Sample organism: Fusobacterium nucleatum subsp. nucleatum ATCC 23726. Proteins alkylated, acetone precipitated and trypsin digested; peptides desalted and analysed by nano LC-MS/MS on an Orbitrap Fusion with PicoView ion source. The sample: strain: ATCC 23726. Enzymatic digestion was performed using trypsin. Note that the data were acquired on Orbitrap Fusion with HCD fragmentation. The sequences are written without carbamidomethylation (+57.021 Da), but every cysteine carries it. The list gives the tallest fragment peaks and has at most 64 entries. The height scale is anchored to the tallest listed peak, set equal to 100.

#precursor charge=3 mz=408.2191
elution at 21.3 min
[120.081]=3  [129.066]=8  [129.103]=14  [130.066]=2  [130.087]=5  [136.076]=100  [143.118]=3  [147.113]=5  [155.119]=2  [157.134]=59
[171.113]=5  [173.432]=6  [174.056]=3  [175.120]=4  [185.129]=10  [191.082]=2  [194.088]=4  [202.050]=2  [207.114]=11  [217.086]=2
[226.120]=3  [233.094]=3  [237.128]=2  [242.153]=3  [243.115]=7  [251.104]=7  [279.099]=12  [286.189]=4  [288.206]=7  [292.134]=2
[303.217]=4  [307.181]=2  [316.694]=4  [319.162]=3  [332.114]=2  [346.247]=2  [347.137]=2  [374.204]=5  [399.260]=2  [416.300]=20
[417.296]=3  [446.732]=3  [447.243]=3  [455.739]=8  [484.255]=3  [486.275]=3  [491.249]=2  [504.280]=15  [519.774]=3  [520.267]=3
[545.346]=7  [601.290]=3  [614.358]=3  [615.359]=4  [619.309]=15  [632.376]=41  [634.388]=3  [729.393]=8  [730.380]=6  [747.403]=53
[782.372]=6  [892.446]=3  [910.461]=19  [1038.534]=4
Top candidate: ALGAYDSEIRK
Confidence in the match: confident, 99%
Molecular formula: C53H87N15O18
Error: +0.1 ppm
Source protein: Efflux ABC transporter, permease protein (HMPREF0397_0848, D5RCB3)
Explained peaks: int GA 129.066, y1-H2O 129.103, y1-NH3 130.087, imm Y 136.076, int LG-CO 143.118, y1 147.113, a2 157.134, int LG 171.113, b2 185.129, b3 242.153, int YD-CO 251.104, int YD 279.099, y2-NH3 286.189, y2 303.217, y5(2+) 316.694, y6(2+) 374.204, y3 416.300, y7-H2O(2+) 446.732, y7(2+) 455.739, y8(2+) 491.249, y9(2+) 519.774, y4 545.346, y5-H2O 614.358, y5-NH3 615.359, y5 632.376, y6-H2O 729.393, y6-NH3 730.380, y6 747.403, y7-H2O 892.446, y7 910.461, y9 1038.534